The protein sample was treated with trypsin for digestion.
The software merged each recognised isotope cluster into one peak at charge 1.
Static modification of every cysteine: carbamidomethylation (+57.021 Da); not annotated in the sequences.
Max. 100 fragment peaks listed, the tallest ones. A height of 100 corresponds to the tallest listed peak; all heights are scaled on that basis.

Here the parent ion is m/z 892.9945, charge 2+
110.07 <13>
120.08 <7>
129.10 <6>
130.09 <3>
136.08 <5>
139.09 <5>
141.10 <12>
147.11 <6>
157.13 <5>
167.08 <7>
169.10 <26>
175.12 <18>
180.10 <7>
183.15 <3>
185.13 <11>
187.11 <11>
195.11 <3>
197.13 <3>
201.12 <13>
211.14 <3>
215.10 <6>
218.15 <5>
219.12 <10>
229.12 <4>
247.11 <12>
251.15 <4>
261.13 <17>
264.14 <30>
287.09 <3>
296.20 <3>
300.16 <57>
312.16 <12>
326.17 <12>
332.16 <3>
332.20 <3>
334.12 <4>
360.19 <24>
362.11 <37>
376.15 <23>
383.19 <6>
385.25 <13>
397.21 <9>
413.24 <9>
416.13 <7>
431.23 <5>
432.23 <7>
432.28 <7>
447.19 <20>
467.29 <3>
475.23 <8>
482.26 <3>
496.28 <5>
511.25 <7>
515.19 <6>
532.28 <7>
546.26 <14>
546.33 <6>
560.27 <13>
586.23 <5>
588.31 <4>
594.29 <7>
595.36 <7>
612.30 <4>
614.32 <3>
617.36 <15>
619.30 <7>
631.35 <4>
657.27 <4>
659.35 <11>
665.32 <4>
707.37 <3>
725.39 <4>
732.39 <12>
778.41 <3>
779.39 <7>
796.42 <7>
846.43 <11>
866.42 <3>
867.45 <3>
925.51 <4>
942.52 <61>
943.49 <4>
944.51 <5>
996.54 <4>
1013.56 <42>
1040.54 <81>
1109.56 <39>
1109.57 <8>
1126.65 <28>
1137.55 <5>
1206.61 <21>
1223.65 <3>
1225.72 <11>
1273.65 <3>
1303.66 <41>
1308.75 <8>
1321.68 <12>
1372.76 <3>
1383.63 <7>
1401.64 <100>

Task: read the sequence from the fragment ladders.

The precursor appears at m/z 892.9945 with charge 2+; its neutral mass is 1783.974 Da.

y ladder, starting at 19.018 for water plus a proton, read from the C-terminus:
y1 147.11: +128.09 = K
y2 218.15: +71.04 = A
y4 432.28: +214.13 = a gap, perhaps L/I + T
y5 546.33: +114.05 = N
y6 617.36: +71.03 = A
y7 732.39: +115.03 = D
y9 942.52: +210.13 = a gap, perhaps L/I + P
y10 1013.56: +71.04 = A
y11 1126.65: +113.09 = L/I
y12 1225.72: +99.07 = V
y13 1372.76: +147.04 = M(+15.99)
How far from the last y ion to MH+? 412.22 = a gap, left open

Stepping through the b ions from the N-terminus, beginning from a proton (1.007):
b2 185.13: +184.12 = a gap, perhaps A + L/I
b3 300.16: +115.03 = D
b4 413.24: +113.08 = L/I
b5 560.27: +147.03 = M(+15.99)
b6 659.35: +99.08 = V

Putting the steps together: [184.12]DLM[Oxidation]VLA[210.13]DAN[214.13]AK. This is not a full sequence. L = Leu or Ile.

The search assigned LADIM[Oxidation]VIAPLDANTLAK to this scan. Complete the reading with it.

- LA: calculated 184.121, observed 184.12
- PL: calculated 210.137, observed 210.13
- TL: calculated 214.132, observed 214.13
Whole peptide: calculated 1783.975 Da, measured 1783.974.

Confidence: 99%
Fragment assignments: 942.52: y(9), 300.16: b(3), 1013.56: y(10), 1126.65: y(11), 360.19: int. IM[Oxidation]V, 376.15: int. DIM[Oxidation], 447.19: int. ADIM[Oxidation], 617.36: y(6), 560.27: b(5), 201.12: y(2)-NH3, 385.25: a(4), 732.39: y(7), 326.17: int. PLD, 1225.72: y(12), 659.35: b(6), 185.13: b(2), 413.24: b(4), 397.21: int. APLD, 475.23: int. DIM[Oxidation]V, 1308.75: y(13)-CH4SO, 532.28: a(5), 432.28: y(4), 511.25: int. PLDAN, 147.11: y(1), 546.33: y(5), 129.10: y(1)-H2O, 218.15: y(2), 496.28: b(5)-CH4SO, 157.13: a(2), 431.23: int. M[Oxidation]VIA, 631.35: a(6), 612.30: int. PLDANT, 925.51: y(9)-NH3, 996.54: y(10)-NH3, 1372.76: y(13), 130.09: y(1)-NH3